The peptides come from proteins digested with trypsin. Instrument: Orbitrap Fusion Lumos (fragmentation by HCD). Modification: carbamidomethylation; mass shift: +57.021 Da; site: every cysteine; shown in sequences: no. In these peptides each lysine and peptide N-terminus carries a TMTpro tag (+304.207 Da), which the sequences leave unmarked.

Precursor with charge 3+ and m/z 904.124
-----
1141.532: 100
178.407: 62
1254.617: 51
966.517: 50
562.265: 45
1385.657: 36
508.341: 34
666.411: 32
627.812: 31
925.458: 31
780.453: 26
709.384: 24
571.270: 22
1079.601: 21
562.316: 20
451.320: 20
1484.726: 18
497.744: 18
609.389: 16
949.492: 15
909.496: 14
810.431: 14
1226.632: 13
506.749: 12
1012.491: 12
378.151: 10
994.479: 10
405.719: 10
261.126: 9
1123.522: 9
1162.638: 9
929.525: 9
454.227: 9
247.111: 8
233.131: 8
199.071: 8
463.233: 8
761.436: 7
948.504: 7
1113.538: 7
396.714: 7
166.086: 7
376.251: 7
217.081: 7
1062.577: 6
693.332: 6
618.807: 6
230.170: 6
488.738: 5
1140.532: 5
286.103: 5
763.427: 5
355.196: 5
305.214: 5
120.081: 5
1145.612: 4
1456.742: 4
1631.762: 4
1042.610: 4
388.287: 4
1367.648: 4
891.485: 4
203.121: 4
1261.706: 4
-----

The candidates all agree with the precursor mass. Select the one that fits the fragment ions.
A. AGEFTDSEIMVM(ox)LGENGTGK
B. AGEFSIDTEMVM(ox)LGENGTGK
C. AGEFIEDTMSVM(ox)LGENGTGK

AGEFTDSEIMVM(ox)LGENGTGK, choice A. b and y ions matched to peaks: 21 for A, 17 for B and 15 for C.

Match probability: 0.99
Peak identities: 120.08 immonium F | 199.07 int TD-H2O | 217.08 int TD | 233.13 int M(ox)L-CO | 247.11 int VM(ox) | 261.13 int M(ox)L | 305.21 cleaved tag | 376.25 b1 | 378.15 int MVM(ox) | 451.32 y1 | 508.34 y2 | 562.32 b3 | 609.39 y3 | 666.41 y4 | 709.38 b4 | 763.43 y5-NH3 | 780.45 y5 | 810.43 b5 | 891.49 y6-H2O | 909.50 y6 | 925.46 b6 | 948.50 y7-H2O | 949.49 y7-NH3 | 966.52 y7 | 994.48 b7-H2O | 1012.49 b7 | 1062.58 y8-NH3 | 1079.60 y8 | 1113.54 a8 | 1123.52 b8-H2O | 1141.53 b8 | 1162.64 y9-CH4SO | 1226.63 y9 | 1254.62 b9 | 1261.71 y10-CH4SO | 1367.65 b10-H2O | 1385.66 b10 | 1456.74 y11 | 1484.73 b11 | 1631.76 b12